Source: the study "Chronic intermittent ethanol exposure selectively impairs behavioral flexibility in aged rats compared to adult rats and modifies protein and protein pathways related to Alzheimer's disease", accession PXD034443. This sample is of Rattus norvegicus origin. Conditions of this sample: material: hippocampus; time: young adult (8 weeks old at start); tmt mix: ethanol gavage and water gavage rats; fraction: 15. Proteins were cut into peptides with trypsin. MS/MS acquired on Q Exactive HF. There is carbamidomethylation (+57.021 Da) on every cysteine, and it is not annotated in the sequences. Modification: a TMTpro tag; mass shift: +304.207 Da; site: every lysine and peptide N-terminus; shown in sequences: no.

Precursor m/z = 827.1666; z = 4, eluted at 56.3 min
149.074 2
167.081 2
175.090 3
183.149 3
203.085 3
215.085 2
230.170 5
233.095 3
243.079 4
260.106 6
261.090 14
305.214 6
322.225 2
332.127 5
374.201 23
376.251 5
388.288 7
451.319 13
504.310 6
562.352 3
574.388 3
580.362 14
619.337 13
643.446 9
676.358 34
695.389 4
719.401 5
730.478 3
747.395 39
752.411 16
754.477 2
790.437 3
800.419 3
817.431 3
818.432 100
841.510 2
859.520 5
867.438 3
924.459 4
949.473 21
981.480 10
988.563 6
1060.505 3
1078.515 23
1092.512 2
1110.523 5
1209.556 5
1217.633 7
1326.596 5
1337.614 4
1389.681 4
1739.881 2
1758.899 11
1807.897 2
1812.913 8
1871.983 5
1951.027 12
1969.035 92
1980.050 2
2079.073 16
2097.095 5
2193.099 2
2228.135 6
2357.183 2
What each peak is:
451.319,y1 +K
580.362,y2 +E
695.389,y3 +D
752.411,y4 +G
867.438,y5 +D
924.459,y6 +G
981.480,y7 +G
1110.523,y8 +E
1326.596,y10 +SE
1758.899,y11 +K
1871.983,y12 +L
1969.035,y13 +P
2097.095,y14 +Q
2228.135,y15 +M
2357.183,y16 +E
376.251,b1 +A
504.310,b2 +Q
619.337,b3 +D
676.358,b4 +G
747.395,b5 +A
818.432,b6 +A
949.473,b7 +M
1078.515,b8 +E
1209.556,b9 +M
1337.614,b10 +Q
1980.050,b13 +PLK
562.352,y2-H2O
1092.512,y8-H2O
1951.027,y13-H2O
2079.073,y14-H2O
800.419,b6-H2O
1060.505,b8-H2O
719.401,a5
790.437,a6
175.090,int. AM-CO
203.085,int. AM
233.095,int. ME-CO
243.079,int. ME-H2O
260.106,int. MQ
261.090,int. ME
332.127,int. AME
643.446,int. PLK
730.478,int. PLKS
859.520,int. PLKSE
988.563,int. PLKSEE
305.214,cleaved tag
Putative peptide: AQDGAAMEMQPLKSEEGGDGDEK
Match probability: 0.99
Modified residues: only the fixed ones
Formula: C119[13C]21H228N30[15N]6O50S2
Calculated mass: 3304.6373 Da
Intensity explained: 87%
Cleavages seen: 21 of 22
Protein: Plasma membrane calcium-transporting ATPase 1 (Atp2b1, P11505)
Neutral mass: 3304.637 Da